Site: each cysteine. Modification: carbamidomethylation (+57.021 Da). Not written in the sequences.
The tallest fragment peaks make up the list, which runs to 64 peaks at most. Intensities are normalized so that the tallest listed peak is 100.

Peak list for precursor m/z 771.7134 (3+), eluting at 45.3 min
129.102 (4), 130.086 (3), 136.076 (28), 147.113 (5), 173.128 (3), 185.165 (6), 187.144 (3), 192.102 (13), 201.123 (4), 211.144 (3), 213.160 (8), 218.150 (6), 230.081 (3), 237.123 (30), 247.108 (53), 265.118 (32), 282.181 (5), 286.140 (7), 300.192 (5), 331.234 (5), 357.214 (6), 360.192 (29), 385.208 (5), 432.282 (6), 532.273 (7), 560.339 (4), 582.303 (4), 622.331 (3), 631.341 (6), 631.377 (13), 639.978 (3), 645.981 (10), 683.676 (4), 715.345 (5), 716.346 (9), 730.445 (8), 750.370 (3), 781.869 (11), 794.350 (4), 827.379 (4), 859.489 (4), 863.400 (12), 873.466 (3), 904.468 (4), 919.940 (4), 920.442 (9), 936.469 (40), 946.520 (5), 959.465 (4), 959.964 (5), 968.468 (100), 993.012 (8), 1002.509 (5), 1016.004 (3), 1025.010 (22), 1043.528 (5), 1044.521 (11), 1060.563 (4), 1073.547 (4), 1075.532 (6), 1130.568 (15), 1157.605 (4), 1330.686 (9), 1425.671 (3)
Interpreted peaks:
147.113	y1
218.150	y2
331.234	y3
432.282	y4
560.339	y5
631.377	y6
730.445	y7
859.489	y8
946.520	y9
1060.563	y11
1425.671	y14
781.869	y15 2+
863.400	y16 2+
919.940	y17 2+
968.468	y18 2+
645.981	y18 3+
1025.010	y19 2+
683.676	y19 3+
1075.532	y20 2+
265.118	b2
129.102	y1-H2O
130.086	y1-NH3
201.123	y2-NH3
357.214	y7-NH3 2+
1043.528	y11-NH3
936.469	y18-CH4SO 2+
959.465	y18-H2O 2+
959.964	y18-NH3 2+
993.012	y19-CH4SO 2+
1016.004	y19-H2O 2+
247.108	b2-H2O
360.192	b3-H2O
237.123	a2
211.144	internal LP
582.303	internal PLYHA
136.076	immonium Y
Assignment: YTLPLYHAM[Oxidation]M[Oxidation]GGSEVAQTLAK - 99%
Bonds covered: 17 of 20; Species: Homo sapiens; Order not fixed by the main ion series: A8-M10

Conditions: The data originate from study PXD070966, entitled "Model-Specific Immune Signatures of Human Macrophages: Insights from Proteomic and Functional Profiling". The sample originates from Homo sapiens. Sample details: material: PBMC-derived macrophages; treatment: untreated; time: 48 h; medium: RPMI-1640 with 5% human serum and M-CSF. Protein digestion was performed with trypsin. Fragmentation was carried out by HCD, with Orbitrap Exploris 480 as the instrument.